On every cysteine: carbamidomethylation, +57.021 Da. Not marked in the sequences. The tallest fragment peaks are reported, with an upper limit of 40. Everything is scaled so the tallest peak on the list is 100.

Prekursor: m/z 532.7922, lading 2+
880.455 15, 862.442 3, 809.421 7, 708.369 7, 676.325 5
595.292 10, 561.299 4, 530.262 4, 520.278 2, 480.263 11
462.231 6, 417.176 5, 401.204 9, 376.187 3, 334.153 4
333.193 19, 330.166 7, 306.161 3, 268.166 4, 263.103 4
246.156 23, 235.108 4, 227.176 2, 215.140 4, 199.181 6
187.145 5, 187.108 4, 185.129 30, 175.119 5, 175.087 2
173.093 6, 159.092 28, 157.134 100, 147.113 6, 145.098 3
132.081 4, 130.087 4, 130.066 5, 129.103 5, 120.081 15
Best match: AIATIDFWK
P(correct): 99%
Runners-up: n/a
Theoretical neutral mass: 1063.5702 Da | Intensity explained: 80% | Backbone bonds with an ion: 7 of 8 | From protein: Transketolase (NCU01328, F5HDV2) | Residues: 661-669 | Taxon: Neurospora crassa
Peak labels: y1 (147.11) | y2 (333.19) | y3 (480.26) | y4 (595.29) | y5 (708.37) | y6 (809.42) | y7 (880.46) | b2 (185.13) | y1-H2O (129.10) | y1-NH3 (130.09) | y7-H2O (862.44) | a2 (157.13) | internal AT-CO (145.10) | internal AT (173.09) | internal TI-CO (187.15) | internal TI (215.14) | internal DF-CO (235.11) | internal DF (263.10) | internal FW-CO (306.16) | internal TID (330.17) | internal FW (334.15) | internal IDF (376.19) | internal ATID (401.20) | immonium F (120.08) | immonium W (159.09)

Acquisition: Derived from Neurospora crassa. Peptides were generated by digestion with trypsin. Note that the instrument was Q Exactive.